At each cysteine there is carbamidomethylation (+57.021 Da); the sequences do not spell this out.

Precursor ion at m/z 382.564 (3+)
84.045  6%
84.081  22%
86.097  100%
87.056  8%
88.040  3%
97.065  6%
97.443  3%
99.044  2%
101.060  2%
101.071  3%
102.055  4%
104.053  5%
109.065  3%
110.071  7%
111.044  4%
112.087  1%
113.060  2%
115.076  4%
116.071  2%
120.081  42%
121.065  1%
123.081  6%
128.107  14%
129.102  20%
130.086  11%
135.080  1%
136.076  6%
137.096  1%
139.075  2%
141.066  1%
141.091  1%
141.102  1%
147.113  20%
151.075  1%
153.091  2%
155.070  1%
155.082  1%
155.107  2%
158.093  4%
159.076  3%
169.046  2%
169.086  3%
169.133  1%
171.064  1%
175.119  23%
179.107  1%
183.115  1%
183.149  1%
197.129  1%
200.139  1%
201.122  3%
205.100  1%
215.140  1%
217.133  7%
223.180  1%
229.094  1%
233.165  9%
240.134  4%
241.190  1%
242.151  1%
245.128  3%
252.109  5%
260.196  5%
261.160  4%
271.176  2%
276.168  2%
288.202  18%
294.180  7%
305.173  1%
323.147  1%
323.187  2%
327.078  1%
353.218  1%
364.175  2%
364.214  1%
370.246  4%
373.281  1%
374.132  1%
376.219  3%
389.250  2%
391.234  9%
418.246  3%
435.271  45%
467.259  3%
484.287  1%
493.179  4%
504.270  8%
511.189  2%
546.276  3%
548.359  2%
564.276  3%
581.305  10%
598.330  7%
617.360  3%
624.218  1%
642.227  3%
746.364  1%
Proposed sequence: KQINNIFLR (very strong, 99%)
Modified residues: none
Share of listed intensity explained: 57%
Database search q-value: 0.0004
Order not fixed by the main ion series: K1-I3
Identified fragments: 84.045 is Imm-Q-NH3, 84.081 is Imm-K-NH3, 86.097 is Imm-L/I, 87.056 is Imm-N, 101.071 is Imm-Q, 112.087 is Imm-R-NH3, 120.081 is b2-H2O++, 158.093 is y1-NH3, 175.119 is y1, 229.094 is internal NN, 233.165 is internal IF-CO, 240.134 is b2-NH3, 242.151 is internal QI, 261.160 is internal IF, 271.176 is y2-NH3, 288.202 is y2, 323.187 is y5-NH3++, 353.218 is b3-NH3, 370.246 is b3, 418.246 is y3-NH3, 435.271 is y3, 467.259 is b4-NH3, 484.287 is b4, 548.359 is y4, 581.305 is b5-NH3, 598.330 is b5

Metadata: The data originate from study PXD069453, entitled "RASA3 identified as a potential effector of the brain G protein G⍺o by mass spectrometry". Sample origin: Mus musculus. Conditions of this sample: material: whole brain lysate immunoprecipitate; treatment: anti-Gαo IP, GDP; dose: 100 µM nucleotide; extract: gel plug in-gel tryptic digest. Proteins were proteolysed with trypsin. MS/MS on Q Exactive Plus, fragmentation by HCD.